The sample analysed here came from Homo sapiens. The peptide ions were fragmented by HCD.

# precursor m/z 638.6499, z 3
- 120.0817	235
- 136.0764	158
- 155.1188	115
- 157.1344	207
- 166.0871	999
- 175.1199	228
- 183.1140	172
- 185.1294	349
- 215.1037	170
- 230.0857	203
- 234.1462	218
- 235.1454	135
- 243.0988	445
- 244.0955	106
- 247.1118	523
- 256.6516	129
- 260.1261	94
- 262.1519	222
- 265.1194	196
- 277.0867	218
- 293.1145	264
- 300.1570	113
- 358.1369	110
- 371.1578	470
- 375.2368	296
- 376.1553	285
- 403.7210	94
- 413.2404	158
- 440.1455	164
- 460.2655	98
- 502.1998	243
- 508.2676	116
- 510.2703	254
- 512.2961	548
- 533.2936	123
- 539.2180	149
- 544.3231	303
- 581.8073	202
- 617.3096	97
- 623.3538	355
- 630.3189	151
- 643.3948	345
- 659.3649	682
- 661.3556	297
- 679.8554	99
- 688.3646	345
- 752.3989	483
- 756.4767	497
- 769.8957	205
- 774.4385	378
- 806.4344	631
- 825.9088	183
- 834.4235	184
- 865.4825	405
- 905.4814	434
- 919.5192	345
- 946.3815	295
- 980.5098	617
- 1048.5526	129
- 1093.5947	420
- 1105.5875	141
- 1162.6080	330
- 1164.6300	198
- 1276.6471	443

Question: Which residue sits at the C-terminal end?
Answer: Arginine (R).

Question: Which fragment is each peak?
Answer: 175.1199 (y1) | 262.1519 (y2) | 375.2368 (y3) | 512.2961 (y4) | 256.6516 (y4 2+) | 659.3649 (y5) | 806.4344 (y6) | 403.7210 (y6 2+) | 919.5192 (y7) | 460.2655 (y7 2+) | 1048.5526 (y8) | 1105.5875 (y9) | 1162.6080 (y10) | 581.8073 (y10 2+) | 1276.6471 (y11) | 688.3646 (y12 2+) | 769.8957 (y13 2+) | 834.4235 (y14 2+) | 247.1118 (b2) | 376.1553 (b3) | 539.2180 (b4) | 630.3189 (y11-NH3 2+) | 679.8554 (y12-NH3 2+) | 825.9088 (y14-NH3 2+) | 183.1140 (b2-CH4SO) | 244.0955 (int GGE) | 265.1194 (int EY-CO) | 277.0867 (int M[Oxidation]E) | 293.1145 (int EY) | 300.1570 (int GEL) | 358.1369 (int NGGE) | 120.0817 (Imm-F) | 136.0764 (Imm-Y)

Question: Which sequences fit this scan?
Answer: VM[Oxidation]EYVNGGELFFHLSR
ID confidence: very strong, 99%
Close rivals: -

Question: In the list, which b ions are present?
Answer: b2, b3 and b4.